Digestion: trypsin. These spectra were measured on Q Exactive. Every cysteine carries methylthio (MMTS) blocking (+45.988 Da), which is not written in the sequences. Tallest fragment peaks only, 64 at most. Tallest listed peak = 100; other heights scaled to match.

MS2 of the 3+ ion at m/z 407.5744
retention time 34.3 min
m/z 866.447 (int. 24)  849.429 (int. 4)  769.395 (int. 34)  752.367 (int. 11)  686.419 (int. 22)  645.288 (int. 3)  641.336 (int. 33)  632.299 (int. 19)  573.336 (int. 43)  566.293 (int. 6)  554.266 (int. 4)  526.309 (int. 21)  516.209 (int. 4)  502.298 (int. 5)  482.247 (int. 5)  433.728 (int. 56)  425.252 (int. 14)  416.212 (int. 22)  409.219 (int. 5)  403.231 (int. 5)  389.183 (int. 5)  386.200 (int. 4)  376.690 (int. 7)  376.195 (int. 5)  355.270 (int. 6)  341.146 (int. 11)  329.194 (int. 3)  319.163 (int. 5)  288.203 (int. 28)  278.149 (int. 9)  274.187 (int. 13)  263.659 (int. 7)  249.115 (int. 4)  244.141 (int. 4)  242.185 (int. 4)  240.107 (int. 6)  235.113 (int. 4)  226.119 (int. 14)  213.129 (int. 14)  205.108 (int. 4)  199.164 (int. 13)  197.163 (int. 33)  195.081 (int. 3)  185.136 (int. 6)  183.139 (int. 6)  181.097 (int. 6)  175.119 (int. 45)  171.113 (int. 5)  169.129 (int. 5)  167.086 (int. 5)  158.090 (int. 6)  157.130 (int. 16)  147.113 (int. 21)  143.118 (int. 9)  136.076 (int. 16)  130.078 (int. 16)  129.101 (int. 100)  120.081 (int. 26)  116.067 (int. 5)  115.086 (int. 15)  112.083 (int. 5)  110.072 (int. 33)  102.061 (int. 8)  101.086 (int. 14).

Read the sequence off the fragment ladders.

The uncharged mass of the precursor at m/z 407.5744 (3+) is 1219.701 Da.

y ions: C-terminus first, starting mass water plus a proton (19.018):
y1 175.119: +156.101 = R
y2 288.203: +113.084 = L/I
y4 526.309: +238.106 = perhaps H + T (order unknown)
y5 641.336: +115.027 = D
y6 769.395: +128.059 = Q
y7 866.447: +97.052 = P
From the last y ion up to MH+: 354.26 = a gap (residues unknown)

Take a proton (1.007) as the start and read the b series from the N-terminus:
b2 242.185: +241.178 = perhaps K + L/I (order unknown)
b3 355.270: +113.085 = L/I

Reading, N- to C-terminus: (241.178 Da)LPQD(238.106 Da)LR (unresolved stretches are given as masses). Any L could be I.

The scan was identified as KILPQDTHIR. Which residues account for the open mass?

KI weighs 241.179, for the gap of 241.178.
TH weighs 238.107, for the gap of 238.106.
Total: 1219.704 Da calculated, 1219.701 Da from the precursor.

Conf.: 99%
Peak assignments: 110.072 (immonium H); 158.090 (y1-NH3); 175.119 (y1); 242.185 (b2); 263.659 (y4^2+); 288.203 (y2); 341.146 (int. PQD); 355.270 (b3); 376.195 (y6-H2O^2+); 376.690 (y6-NH3^2+); 433.728 (y7^2+); 526.309 (y4); 641.336 (y5); 752.367 (y6-NH3); 769.395 (y6); 849.429 (y7-NH3); 866.447 (y7)